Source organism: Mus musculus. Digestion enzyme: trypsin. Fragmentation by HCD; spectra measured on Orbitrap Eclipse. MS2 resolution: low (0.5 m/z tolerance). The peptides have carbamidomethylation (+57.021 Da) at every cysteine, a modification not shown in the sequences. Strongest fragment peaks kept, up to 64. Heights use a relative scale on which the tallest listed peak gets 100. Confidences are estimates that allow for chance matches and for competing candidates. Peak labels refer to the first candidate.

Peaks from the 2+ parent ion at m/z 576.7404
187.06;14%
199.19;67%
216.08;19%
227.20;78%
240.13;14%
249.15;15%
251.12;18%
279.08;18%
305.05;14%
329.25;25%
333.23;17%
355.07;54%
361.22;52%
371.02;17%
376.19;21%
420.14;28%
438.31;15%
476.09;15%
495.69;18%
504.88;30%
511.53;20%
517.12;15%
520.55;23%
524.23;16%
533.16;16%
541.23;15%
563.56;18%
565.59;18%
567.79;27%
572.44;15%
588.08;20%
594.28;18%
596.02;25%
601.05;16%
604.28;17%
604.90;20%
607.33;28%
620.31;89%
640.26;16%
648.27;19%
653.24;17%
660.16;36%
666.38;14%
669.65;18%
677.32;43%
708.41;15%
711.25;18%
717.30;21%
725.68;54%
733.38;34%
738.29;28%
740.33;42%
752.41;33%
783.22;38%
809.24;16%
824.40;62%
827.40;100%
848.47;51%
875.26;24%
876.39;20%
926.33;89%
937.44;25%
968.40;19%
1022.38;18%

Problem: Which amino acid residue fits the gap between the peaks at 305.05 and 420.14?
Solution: The residue mass of aspartate (D) is 115.03, which matches the gap of 115.09.

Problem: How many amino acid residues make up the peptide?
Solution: Residue count: 10.

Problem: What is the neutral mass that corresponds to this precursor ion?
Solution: Using (m/z − 1.00728) × 2, the mass is 1151.466 Da.

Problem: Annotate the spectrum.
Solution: y2 361.22; y5 620.31; y6 733.38; y7 848.47; y8++ 504.88; b3 305.05; b4 420.14; b7 677.32; b5 or y9++ 533.16; p-H2O++ 567.79

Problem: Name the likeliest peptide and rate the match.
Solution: SGCDLGSDWR
Posterior probability: 99%

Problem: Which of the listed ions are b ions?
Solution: b3, b4 and b7.

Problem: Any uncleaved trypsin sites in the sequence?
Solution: No.

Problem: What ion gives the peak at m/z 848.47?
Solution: m/z 848.47 is due to y7, that is, the last 7 residues (DLGSDWR), charge 1+.